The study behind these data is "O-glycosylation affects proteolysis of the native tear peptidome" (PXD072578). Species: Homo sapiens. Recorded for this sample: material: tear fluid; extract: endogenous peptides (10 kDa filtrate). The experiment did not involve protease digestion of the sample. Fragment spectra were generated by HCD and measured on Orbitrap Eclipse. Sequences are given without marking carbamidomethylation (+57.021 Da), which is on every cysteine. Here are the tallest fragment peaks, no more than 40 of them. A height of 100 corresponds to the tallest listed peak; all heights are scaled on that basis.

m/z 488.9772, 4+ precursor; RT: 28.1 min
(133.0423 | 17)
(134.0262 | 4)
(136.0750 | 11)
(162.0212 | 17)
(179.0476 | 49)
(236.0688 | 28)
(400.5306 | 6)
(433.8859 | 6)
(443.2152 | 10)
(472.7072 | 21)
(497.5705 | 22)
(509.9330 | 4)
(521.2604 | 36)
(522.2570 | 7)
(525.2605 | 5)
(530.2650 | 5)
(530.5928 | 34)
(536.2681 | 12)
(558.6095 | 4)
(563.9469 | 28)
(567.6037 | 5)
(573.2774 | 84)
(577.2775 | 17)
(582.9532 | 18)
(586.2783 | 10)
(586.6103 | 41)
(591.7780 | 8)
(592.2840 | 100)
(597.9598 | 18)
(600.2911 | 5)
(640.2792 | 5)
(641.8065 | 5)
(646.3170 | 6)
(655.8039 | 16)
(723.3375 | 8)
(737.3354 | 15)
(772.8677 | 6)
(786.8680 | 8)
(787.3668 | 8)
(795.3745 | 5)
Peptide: NRCQNRDVRQYVQGC
Confidence: firm
Mods: only the fixed ones
Precursor error: -2.9 ppm
Protein's organism: Homo sapiens
Marked peaks: 592.28 b(14)+++, 573.28 b(13)+++, 179.05 y(1), 530.59 b(12)+++, 236.07 y(2), 497.57 b(11)+++, 472.71 b(7)++, 133.04 imm. C(cam), 655.80 b(10)-NH3++, 737.34 b(11)-NH3++, 136.08 imm. Y, 443.22 b(10)+++, 591.78 b(9)-NH3++, 787.37 b(12)-NH3++ isotope, 786.87 b(12)-NH3++, 400.53 b(9)+++, 600.29 b(9)++